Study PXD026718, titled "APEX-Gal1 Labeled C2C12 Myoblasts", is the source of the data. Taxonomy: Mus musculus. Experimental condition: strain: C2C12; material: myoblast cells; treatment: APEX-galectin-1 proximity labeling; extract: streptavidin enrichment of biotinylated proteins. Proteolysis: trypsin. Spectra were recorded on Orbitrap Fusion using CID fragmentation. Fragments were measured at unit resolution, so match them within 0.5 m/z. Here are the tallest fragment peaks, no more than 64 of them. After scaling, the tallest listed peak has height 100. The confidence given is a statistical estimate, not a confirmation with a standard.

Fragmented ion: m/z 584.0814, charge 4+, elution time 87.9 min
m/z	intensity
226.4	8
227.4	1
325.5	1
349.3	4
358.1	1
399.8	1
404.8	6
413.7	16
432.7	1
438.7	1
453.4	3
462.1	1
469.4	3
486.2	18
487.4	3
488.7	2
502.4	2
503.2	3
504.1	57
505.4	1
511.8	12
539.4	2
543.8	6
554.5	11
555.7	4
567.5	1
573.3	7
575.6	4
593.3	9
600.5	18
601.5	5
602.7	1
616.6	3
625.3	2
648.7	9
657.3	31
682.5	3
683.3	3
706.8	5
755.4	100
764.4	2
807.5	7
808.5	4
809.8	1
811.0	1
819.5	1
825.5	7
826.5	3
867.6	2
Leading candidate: EK[TMT6plex]LPQPVQVDPVTHC[Carbamidomethyl]K[TMT6plex], probability 0.99
PTMs: a TMT 6/10/11-plex tag on K2, carbamidomethylation on C15 and a TMT 6/10/11-plex tag on K16
Calculated mass: 2332.2979 Da
Share of listed intensity explained: 75%
Backbone bonds with an ion: 7 of 15
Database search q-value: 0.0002
Protein: Integrin beta-1 (Itgb1, P09055)
Species: Mus musculus
Ions assigned:
755.4: y11^2
504.1: y11^3
657.3: y9^2
486.2: y6^2
600.5: b3
413.7: b5^2
511.8: b7^2
593.3: y8^2
825.5: b5
807.5: b5-18
601.5: b3 13C
575.6: b8^2
349.3: b4^2
826.5: b5 13C
487.4: b2
469.4: b2-18
682.5: b10^2